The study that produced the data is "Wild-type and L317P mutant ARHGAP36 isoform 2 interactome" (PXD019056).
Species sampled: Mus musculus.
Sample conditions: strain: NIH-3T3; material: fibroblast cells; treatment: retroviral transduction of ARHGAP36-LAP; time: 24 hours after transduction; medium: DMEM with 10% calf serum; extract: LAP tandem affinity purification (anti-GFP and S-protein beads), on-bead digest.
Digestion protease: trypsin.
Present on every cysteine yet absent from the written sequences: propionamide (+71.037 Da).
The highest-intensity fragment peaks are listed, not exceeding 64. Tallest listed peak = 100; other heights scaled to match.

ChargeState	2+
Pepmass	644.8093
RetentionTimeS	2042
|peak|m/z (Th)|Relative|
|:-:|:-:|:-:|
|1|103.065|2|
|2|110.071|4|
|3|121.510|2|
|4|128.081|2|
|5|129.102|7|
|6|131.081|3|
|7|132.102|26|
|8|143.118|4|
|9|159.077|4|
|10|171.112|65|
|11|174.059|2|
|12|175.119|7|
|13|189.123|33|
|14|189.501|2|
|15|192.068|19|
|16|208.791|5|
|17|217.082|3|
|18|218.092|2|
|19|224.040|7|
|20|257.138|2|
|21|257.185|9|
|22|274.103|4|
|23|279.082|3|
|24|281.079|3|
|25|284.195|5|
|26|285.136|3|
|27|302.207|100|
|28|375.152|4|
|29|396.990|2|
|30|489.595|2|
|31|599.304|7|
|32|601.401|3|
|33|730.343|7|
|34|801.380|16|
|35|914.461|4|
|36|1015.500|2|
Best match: SADTLAMGMHVR, probability 0.99
Modified residues: none | Precursor error: -1.8 ppm | Explained intensity: 17% | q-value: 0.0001 | Source protein: Protein PRRC2B (Prrc2b, Q7TPM1) | Precursor neutral mass: 1287.604 Da
Annotated peaks: 175.119 -> y1 | 599.304 -> y5 | 730.343 -> y6 | 801.380 -> y7 | 914.461 -> y8 | 1015.500 -> y9 | 159.077 -> b2 | 274.103 -> b3 | 375.152 -> b4 | 131.081 -> a2 | 110.071 -> imm. H